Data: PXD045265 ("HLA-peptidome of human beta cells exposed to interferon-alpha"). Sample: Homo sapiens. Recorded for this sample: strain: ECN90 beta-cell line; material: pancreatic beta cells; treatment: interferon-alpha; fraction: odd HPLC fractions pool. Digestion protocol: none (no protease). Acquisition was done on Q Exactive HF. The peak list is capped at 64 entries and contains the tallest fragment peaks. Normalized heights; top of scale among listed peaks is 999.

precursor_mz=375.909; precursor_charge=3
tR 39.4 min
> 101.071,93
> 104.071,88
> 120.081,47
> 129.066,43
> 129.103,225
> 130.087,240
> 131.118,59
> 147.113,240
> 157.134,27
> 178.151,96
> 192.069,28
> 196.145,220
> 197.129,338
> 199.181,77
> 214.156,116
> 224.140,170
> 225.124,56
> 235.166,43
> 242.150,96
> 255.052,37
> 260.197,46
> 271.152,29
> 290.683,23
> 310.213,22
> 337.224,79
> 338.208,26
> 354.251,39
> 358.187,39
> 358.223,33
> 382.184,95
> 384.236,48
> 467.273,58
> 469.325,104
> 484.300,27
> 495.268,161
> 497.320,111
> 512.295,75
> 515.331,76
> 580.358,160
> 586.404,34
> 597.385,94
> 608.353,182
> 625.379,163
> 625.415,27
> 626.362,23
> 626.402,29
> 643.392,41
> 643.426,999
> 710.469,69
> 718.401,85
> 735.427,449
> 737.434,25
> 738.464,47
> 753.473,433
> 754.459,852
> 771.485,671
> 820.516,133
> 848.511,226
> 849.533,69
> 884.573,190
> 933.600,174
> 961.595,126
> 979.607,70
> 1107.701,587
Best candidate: QLIQGGRLIK
Confidence in the match: confident
PTMs: none | Formula: C50H92N16O13 | Calculated mass: 1124.7030 Da | Backbone bonds with an ion: 6 of 9 | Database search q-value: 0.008 | Protein match: Mitochondrial pyruvate carrier 1 (MPC1, Q9Y5U8) | Observed mass: 1124.705 Da | Order not shown by the fragments: Q1-L2, G6-L8
Matched peaks: {"a_1": 101.071, "y_1-H2O": 129.103, "y_1-NH3": 130.087, "y_1": 147.113, "a_2": 214.156, "b_2-H2O": 224.140, "b_2-NH3": 225.124, "b_2": 242.150, "y_2": 260.197, "GGR internal": 271.152, "b_3-H2O": 337.224, "b_3-NH3": 338.208, "GGRL internal": 384.236, "y_5": 586.404, "y_6-NH3": 626.402, "y_6": 643.426, "b_7-H2O": 735.427, "y_7-NH3": 754.459, "y_7": 771.485, "b_8-H2O": 848.511, "y_8": 884.573, "b_9-H2O": 961.595, "b_9": 979.607}